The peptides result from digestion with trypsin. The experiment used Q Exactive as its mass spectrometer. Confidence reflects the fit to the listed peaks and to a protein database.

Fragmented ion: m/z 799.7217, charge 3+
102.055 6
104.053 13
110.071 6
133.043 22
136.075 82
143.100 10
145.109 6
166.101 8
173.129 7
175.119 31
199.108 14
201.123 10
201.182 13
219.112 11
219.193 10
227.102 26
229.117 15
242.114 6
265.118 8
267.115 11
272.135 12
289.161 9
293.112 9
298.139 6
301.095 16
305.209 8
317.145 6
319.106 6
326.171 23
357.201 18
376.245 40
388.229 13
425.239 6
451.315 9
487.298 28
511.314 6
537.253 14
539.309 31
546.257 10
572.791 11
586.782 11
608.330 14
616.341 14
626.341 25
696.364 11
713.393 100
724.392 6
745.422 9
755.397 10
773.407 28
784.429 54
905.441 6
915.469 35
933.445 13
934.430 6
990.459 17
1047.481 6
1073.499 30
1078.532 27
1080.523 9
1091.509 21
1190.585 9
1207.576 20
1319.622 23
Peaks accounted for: 102.055: immonium E, 104.053: immonium M, 133.043: immonium C(cam), 136.075: immonium Y, 173.129: TV-CO internal, 175.119: y1, 199.108: PE-CO internal, 201.123: TV internal, 227.102: PE internal, 229.117: VE internal, 265.118: EY-CO internal, 272.135: y2-NH3, 289.161: y2, 293.112: EY internal, 298.139: APE internal, 301.095: C[Carbamidomethyl]GT-H2O internal, 305.209: cleaved tag, 319.106: C[Carbamidomethyl]GT internal, 326.171: PEV internal, 357.201: y6²⁺, 376.245: b1, 388.229: y3, 425.239: PEVV internal, 487.298: y4, 511.314: a2, 539.309: b2, 608.330: b3-H2O, 616.341: y5, 626.341: b3, 696.364: y6-NH3, 713.393: y6, 745.422: a4, 755.397: b4-H2O, 773.407: b4, 784.429: y7, 905.441: a5, 915.469: y8, 933.445: b5, 990.459: b6, 1073.499: b7-H2O, 1078.532: y9, 1091.509: b7, 1190.585: b8, 1207.576: y10, 1319.622: b9
Top hit: [iTRAQ8plex]-AYSFC[Carbamidomethyl]GTVEYMAPEVVNR, probability 0.99
PTMs: an iTRAQ 8-plex tag on the N-terminus and carbamidomethylation on C5
Calculated monoisotopic mass: 2396.1448 Da
Mass error: -0.6 ppm
Intensity explained: 85%
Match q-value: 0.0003
Neutral mass: 2396.143 Da